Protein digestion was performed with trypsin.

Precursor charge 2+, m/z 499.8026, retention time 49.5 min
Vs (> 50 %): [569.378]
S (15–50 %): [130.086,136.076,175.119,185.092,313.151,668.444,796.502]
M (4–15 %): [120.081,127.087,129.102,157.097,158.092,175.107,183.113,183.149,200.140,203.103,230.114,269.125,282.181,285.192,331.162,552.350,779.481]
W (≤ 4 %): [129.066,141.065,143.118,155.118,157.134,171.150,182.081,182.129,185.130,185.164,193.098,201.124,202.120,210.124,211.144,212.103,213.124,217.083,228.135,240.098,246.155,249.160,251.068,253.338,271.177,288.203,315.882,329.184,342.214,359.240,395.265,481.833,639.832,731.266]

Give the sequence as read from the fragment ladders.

The precursor at m/z 499.8026, charge 2+, has a neutral mass of 997.591 Da.

y ions: C-terminus first, starting mass water plus a proton (19.018):
y1 175.119: +156.101 = R
y2 288.203: +113.084 = L/I
y3 359.240: +71.037 = A
y5 569.378: +210.138 = a gap that could be L/I + P
y6 668.444: +99.066 = V
y7 796.502: +128.058 = Q
Last y ion to MH+: 202.10 = a gap that could be A + M, or C + V, or T + T

From a start of one proton (1.007), the b ions read from the N-terminal end:
b2 203.103: +202.096 = a gap that could be A + M, or C + V, or T + T
b3 331.162: +128.059 = Q

Putting the steps together: [gap 202.096]QV[gap 210.138]ALR. This is not a full sequence. Mass does not tell L from I, so L stands for either.

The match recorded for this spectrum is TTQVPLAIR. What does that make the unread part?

202.096 = TT (calculated 202.095)
210.138 = PL (calculated 210.137)
Its calculated mass is 997.592 Da, and the precursor gives 997.591.

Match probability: 0.99
Peaks accounted for: 157.134 int(LA-CO), 158.092 y1-NH3, 175.107 a2, 175.119 y1, 183.149 int(PL-CO), 185.092 b2-H2O, 185.130 int(LA), 200.140 int(QV-CO), 202.120 int(TQ-CO), 203.103 b2, 211.144 int(PL), 212.103 int(TQ-H2O), 228.135 int(QV), 230.114 int(TQ), 271.177 y2-NH3, 282.181 int(PLA), 285.192 y5++, 288.203 y2, 313.151 b3-H2O, 329.184 int(TQV), 331.162 b3, 342.214 y3-NH3, 359.240 y3, 395.265 int(PLAI), 552.350 y5-NH3, 569.378 y5, 668.444 y6, 779.481 y7-NH3, 796.502 y7